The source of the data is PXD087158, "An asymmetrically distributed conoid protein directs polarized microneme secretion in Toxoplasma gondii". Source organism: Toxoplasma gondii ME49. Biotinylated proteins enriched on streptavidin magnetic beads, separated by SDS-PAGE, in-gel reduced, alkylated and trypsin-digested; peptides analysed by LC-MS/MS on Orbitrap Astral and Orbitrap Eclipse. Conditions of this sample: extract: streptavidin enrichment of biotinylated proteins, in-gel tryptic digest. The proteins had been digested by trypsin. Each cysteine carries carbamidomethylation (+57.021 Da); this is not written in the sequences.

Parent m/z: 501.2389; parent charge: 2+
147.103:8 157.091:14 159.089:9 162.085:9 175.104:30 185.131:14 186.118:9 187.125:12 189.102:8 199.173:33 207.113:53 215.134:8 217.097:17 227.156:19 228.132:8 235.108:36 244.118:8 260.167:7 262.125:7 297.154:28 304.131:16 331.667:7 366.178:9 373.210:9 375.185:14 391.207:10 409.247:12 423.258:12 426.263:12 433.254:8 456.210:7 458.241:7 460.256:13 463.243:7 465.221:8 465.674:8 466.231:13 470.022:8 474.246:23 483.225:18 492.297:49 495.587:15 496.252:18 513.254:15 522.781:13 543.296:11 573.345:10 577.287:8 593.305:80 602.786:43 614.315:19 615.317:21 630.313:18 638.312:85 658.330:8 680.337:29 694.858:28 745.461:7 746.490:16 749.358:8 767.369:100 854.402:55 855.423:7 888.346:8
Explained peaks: y4 = 496.252; y5 = 593.305; y5^2 = 297.154; y6 = 680.337; y7 = 767.369; y8 = 854.402; b2 = 235.108; y3-H2O = 391.207; y6-H2O^2 = 331.667; y7-H2O = 749.358; y7-H2O^2 = 375.185; b2-H2O = 217.097; b3-H2O = 304.131; a2 = 207.113
Proposed peptide: FSSSPSFSR
Reliability: 0.99
Alternative assignments: none
Elemental formula: C44H64N12O15 | Calculated monoisotopic mass: 1000.4614 Da | Error: +1.8 ppm | Share of listed intensity explained: 38% | Cleavages seen: 5 of 8 | From protein: RNA recognition motif-containing protein (TGME49_292200, S8GI49) | Location: 1221-1229